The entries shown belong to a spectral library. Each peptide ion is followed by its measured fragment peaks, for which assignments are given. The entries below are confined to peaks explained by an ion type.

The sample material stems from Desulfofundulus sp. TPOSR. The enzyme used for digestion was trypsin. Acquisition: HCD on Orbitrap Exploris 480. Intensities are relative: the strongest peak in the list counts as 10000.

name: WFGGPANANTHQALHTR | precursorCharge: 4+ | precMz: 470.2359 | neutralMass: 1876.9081
Mass,rel. int.,annotation
110.072,4472,imm. H
120.081,7107,imm. F
127.087,1655,internal GP-CO
141.103,1547,internal PA-CO
155.083,2174,internal GP
159.092,10000,imm. W
169.098,1384,internal PA
175.120,2742,y1
212.104,2168,internal GGP
276.168,1543,y2
306.161,5583,a2
413.226,3970,y3
431.737,3280,y7++
448.199,1245,b4
477.581,6748,y13+++
482.261,2596,y8++
526.312,2353,y4
530.766,1535,y9-NH3++
539.281,4828,y9++
565.794,1304,y10-H2O++
566.298,1511,y10-H2O++ isotope
574.804,5832,y10++
623.306,3358,y11-NH3++
631.823,9048,y11++
658.830,1804,y12-NH3++
659.331,1812,y12-NH3++ isotope
667.342,6545,y12++
708.378,1340,y6-NH3
715.871,1873,y13++
725.407,5786,y6
764.384,1363,y15-NH3++
772.891,1773,y15++
862.471,2608,y7
END
Match confidence: 99%

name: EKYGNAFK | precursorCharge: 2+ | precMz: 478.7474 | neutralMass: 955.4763
Mass,rel. int.,annotation
102.056,112,a1
120.081,540,imm. F
129.103,10000,y1-H2O
130.087,600,y1-NH3
136.076,261,imm. Y
147.113,1085,y1
240.135,1151,y4++
243.111,150,internal GNA
258.145,130,b2
294.182,462,y2
335.134,162,internal YGN
365.221,1669,y3
403.200,311,b3-H2O
405.716,151,y7-NH3++
406.173,244,internal YGNA
414.226,350,y7++
421.209,202,b3
469.740,1403,precursor-H2O++
536.287,1282,y5
574.261,127,b5-H2O
645.301,195,b6-H2O
682.322,138,y6-NH3
699.348,3262,y6
END
Match confidence: 99%

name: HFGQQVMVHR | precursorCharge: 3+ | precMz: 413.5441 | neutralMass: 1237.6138
Mass,rel. int.,annotation
101.071,1571,imm. Q
104.053,1624,imm. M
110.072,3601,imm. H
120.081,975,imm. F
156.593,349,y2++
175.119,2976,y1
206.126,461,y3++
235.612,1337,b4++
237.136,369,internal VH
257.141,723,a2
271.648,549,y4++
285.135,1714,b2
295.152,754,y2-NH3
299.642,591,b5++
312.179,2242,y2
324.146,544,b3-H2O
342.158,1180,b3
368.180,373,internal MVH
376.702,381,y6-NH3++
411.247,4519,y3
442.221,569,a4
470.216,3298,b4
525.264,376,y4-NH3
542.289,10000,y4
581.252,602,b5-NH3
598.275,4717,b5
641.357,2664,y5
680.318,395,b6-NH3
697.342,1373,b6
END
Match confidence: 90%

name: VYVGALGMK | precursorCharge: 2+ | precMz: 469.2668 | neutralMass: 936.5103
Mass,rel. int.,annotation
129.103,537,y1-H2O
130.086,167,y1-NH3
136.076,7339,imm. Y
147.113,514,y1
157.097,147,internal VG
228.136,362,internal VGA
235.145,8281,a2
242.151,146,internal GAL
263.140,3489,b2
278.154,408,y2
299.173,332,internal GALG
335.176,1792,y3
341.219,170,internal VGAL
448.259,1001,y4
519.297,687,y5
576.319,5947,y6
675.388,10000,y7
838.453,3127,y8
END
Match confidence: 99%

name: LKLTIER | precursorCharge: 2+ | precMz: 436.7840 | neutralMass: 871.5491
Mass,rel. int.,annotation
102.056,405,imm. E
175.119,1417,y1
225.162,270,b2-NH3
242.187,894,b2
355.273,552,b3
371.236,339,y6-H2O++
371.729,372,y6-NH3++
380.242,1798,y6++
417.247,1180,y3
518.295,3066,y4
613.369,397,y5-H2O
614.359,477,y5-NH3
631.380,10000,y5
759.478,771,y6
END
Match confidence: 90%

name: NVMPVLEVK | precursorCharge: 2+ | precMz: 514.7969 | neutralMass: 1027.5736
Mass,rel. int.,annotation
104.053,1349,imm. M
129.103,577,y1-H2O
130.087,221,y1-NH3
147.113,399,y1
169.134,413,internal PV-CO
186.124,10000,a2
197.093,111,b2-NH3
197.129,637,internal PV
214.120,5151,b2
228.171,112,y2-H2O
243.133,259,internal LE
246.182,736,y2
310.213,590,internal PVL
327.153,112,b3-H2O
328.132,175,b3-NH3
342.205,280,internal VLE
342.720,1051,y6++
345.160,836,b3
357.214,500,y3-H2O
375.225,517,y3
408.241,329,y7++
439.257,2179,internal PVLE
441.258,335,internal MPVL
488.310,1447,y4
538.327,1119,internal PVLEV
587.380,573,y5
666.426,160,y6-H2O
684.432,7563,y6
797.461,234,y7-H2O
815.474,5732,y7
914.550,136,y8
END
Match confidence: 99%